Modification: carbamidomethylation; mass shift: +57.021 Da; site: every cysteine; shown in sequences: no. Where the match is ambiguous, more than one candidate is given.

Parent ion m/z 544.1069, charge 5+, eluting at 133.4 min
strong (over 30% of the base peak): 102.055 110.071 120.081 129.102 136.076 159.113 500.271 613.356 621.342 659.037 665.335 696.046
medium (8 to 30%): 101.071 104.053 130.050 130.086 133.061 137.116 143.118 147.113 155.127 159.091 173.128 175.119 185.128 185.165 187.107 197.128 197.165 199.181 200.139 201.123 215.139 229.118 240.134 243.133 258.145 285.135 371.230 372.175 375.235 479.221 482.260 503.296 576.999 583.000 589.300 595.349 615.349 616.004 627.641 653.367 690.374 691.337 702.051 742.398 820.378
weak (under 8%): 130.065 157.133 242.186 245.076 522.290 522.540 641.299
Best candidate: KLEELELDEQQKKRLEAFLTQK [probable]
Modifications: none
Formula: C120H202N32O39
Precursor error: +6.4 ppm
Matched intensity: 47%
Bond coverage: 8 of 21
Neutral mass: 2715.498 Da
Annotation: immonium Q 101.071; immonium E 102.055; immonium F 120.081; y1-H2O 129.102; y1-NH3 130.086; y1 147.113; b2 242.186; y2-NH3 258.145; b3 371.230; internal-LEE 372.175; b4-H2O 482.260; b4 500.271; y14+++ 583.000; b5-H2O 595.349; b5 613.356; y15+++ 621.342; y16+++ 659.037; y17+++ 702.051; b6 742.398

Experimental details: Taxon: Homo sapiens. Recorded for this sample: material: prostate tissue (FFPE radical prostatectomy); extract: whole cell protein extract, SAX fractionated; method: Super-SILAC spike-in reference, Q Exactive. Digestion protease: trypsin. Dissociation method: HCD.